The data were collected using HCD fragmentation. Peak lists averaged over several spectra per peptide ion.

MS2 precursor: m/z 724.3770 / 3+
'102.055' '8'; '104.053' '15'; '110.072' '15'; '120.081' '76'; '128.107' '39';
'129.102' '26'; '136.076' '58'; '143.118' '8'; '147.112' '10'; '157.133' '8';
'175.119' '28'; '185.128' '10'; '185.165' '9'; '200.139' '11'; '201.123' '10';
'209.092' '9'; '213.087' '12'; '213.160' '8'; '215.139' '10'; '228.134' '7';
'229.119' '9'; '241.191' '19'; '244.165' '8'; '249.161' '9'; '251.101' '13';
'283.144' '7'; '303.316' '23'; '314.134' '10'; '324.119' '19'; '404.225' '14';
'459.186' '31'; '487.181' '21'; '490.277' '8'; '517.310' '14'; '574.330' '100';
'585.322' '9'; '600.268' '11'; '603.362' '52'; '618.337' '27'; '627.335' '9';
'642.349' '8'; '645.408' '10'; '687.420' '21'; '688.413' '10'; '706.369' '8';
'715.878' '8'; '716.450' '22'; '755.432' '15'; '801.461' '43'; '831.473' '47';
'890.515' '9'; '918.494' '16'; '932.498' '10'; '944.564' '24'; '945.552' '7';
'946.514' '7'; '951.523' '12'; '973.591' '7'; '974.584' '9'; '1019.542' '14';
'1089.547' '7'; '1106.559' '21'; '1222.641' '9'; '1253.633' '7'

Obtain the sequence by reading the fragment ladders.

With m/z 724.3770 and charge 3+, the precursor has a neutral mass of 2170.109 Da.

y-ion ladder, read starting at the C-terminus, from H2O plus a proton (19.018):
y1 175.119: +156.101 = R
y3 404.225: +229.106 = a gap that may be Q + T (this step gives no order)
y4 517.310: +113.085 = L/I
y5 574.330: +57.020 = G
y6 687.420: +113.090 = L/I
y7 801.461: +114.041 = N
y8 932.498: +131.037 = M
y9 1019.542: +87.044 = S
y10 1106.559: +87.017 = S
y11 1253.633: +147.074 = F
From the end of the y ladder to the whole peptide (MH+): 917.48 = a gap of unknown composition

b ions, from the N-terminus, starting at a proton (1.007):
b ion 585.322: +584.315 = a gap of unknown composition
b ion 642.349: +57.027 = G
b ion 755.432: +113.083 = L/I
b ion 918.494: +163.062 = Y

Partial sequence: [584.315 Da]GLYFSSMNLGL[229.106 Da]R. L is written for L/I.

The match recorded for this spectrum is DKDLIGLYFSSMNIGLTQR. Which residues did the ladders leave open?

584.315 = DKDLI (calculated 584.317)
229.106 = TQ (calculated 229.106)
Peptide mass: 2170.109 Da (calculated).

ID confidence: 99%
Peak identities: 104.053: M immonium, 120.081: F immonium, 136.076: Y immonium, 175.119: y1, 200.139: internal NI-CO, 201.123: internal DL-CO, 215.139: internal LT, 228.134: internal NI, 229.119: internal DL, 404.225: y3, 517.310: y4, 574.330: y5, 585.322: b5, 642.349: b6, 687.420: y6, 688.413: y6 M+1, 755.432: b7, 801.461: y7, 918.494: b8, 932.498: y8, 1019.542: y9, 1089.547: y10-NH3, 1106.559: y10, 1253.633: y11